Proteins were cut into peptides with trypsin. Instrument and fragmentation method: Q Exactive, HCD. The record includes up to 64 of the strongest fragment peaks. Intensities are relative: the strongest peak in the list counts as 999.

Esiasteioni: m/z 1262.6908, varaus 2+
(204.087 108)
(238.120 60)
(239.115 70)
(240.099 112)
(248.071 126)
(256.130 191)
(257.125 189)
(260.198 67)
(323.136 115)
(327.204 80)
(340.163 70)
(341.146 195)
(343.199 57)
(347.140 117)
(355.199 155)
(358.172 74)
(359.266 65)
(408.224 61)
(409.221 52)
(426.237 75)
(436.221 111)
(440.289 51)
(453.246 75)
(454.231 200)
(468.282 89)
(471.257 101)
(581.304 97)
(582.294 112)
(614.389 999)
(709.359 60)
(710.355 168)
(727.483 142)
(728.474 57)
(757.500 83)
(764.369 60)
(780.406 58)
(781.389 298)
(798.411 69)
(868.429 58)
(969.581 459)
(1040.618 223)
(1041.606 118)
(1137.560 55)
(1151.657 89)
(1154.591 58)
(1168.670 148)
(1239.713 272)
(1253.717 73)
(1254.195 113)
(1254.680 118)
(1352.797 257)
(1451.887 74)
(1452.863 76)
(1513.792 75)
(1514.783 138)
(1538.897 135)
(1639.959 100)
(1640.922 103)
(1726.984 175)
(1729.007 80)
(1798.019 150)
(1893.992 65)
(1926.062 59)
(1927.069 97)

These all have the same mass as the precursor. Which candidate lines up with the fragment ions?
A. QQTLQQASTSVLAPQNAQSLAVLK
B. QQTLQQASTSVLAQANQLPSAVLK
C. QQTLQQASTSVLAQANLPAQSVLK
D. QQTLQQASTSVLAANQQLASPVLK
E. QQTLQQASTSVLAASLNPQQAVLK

B - QQTLQQASTSVLAQANQLPSAVLK.

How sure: 99%
Ions assigned:
260.198: y2 +LK
359.266: y3 +V
614.389: y6 +PSA
727.483: y7 +L
969.581: y9 +NQ
1040.618: y10 +A
1168.670: y11 +Q
1239.713: y12 +A
1352.797: y13 +L
1538.897: y15 +SV
1639.959: y16 +T
1726.984: y17 +S
1798.019: y18 +A
1926.062: y19 +Q
257.125: b2 +QQ
358.172: b3 +T
471.257: b4 +L
798.411: b7 +QQA
1151.657: y11-NH3
239.115: b2-H2O
240.099: b2-NH3
340.163: b3-H2O
341.146: b3-NH3
453.246: b4-H2O
454.231: b4-NH3
581.304: b5-H2O
582.294: b5-NH3
709.359: b6-H2O
710.355: b6-NH3
780.406: b7-H2O
781.389: b7-NH3
868.429: b8-NH3
1154.591: b11-H2O
1893.992: b18-NH3
1254.195: precursor-NH3^2+
238.120: internal PSA-H2O
256.130: internal PSA
343.199: internal QTL
355.199: internal PSAV
426.237: internal QLPS
468.282: internal PSAVL
1927.069: y19 isotope